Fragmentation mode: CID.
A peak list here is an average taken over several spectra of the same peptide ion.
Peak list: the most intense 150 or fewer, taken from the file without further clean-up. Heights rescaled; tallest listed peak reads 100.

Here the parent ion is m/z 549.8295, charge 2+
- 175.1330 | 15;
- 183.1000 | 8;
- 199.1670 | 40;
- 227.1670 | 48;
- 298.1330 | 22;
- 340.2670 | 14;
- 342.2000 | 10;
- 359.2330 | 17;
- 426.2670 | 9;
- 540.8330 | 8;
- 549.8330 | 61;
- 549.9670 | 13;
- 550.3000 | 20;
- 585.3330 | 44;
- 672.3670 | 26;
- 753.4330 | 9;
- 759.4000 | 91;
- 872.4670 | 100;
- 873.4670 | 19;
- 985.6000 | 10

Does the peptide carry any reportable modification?
None to report.

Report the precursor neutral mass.
Mass (neutral) 1097.644 Da, computed as (m/z − 1.00728) × 2.

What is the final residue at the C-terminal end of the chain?
It is arginine (R).

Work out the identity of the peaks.
- 872.4670: y8
- 759.4000: y7
- 549.8330: parent^2+
- 227.1670: b2
- 585.3330: y5
- 672.3670: y6
- 873.4670: y8 13C
- 359.2330: y3
- 340.2670: b3
- 985.6000: y9
- 342.2000: y3-NH3
- 540.8330: parent-H2O^2+

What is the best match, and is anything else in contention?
{"LLLSSPEALR": "99%"}